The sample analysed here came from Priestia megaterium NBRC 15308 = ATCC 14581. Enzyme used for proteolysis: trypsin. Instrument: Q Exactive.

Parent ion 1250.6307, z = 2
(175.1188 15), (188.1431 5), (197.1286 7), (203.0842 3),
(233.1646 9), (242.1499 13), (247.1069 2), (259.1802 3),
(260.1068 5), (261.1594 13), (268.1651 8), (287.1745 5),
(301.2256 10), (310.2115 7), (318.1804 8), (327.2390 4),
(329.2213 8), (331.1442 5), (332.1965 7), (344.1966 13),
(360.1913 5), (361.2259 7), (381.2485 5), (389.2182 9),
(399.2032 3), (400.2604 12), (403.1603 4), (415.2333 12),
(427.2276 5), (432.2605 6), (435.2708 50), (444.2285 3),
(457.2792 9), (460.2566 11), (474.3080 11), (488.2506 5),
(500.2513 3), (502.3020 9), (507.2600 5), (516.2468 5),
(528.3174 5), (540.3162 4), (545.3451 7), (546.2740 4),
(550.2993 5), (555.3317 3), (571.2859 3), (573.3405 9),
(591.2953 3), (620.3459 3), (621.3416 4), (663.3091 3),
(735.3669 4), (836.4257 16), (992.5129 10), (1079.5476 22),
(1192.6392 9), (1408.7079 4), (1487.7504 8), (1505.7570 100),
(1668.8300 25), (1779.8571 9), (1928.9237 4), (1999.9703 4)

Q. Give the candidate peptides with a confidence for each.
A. AGLFLAMQYPSEISGVTNADFLR
ID confidence: very strong

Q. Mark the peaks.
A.
y1	175.1188
int(AM)	203.0842
int(LF-CO)	233.1646
b3	242.1499
int(MQ)	260.1068
int(LF)	261.1594
int(GLF)	318.1804
int(AMQ)	331.1442
int(FLA)	332.1965
a4	361.2259
b4	389.2182
y3	435.2708
int(LAMQ)	444.2285
a5	474.3080
b5	502.3020
a6	545.3451
y4	550.2993
b6-H2O	555.3317
b6	573.3405
y5	621.3416
y7	836.4257
y9	992.5129
y10	1079.5476
y11	1192.6392
y13	1408.7079
y14-H2O	1487.7504
y14	1505.7570
y15	1668.8300
y16-NH3	1779.8571

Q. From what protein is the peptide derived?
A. FeS assembly ATPase SufC (sufC, A0A0B6A9V2), residues 82 to 104.

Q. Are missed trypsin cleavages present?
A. No site was missed.

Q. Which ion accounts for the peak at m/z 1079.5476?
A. The signal at m/z 1079.5476 corresponds to y10, namely the last 10 residues (SGVTNADFLR), charge 1+.

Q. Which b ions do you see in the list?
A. b3, b4, b5 and b6.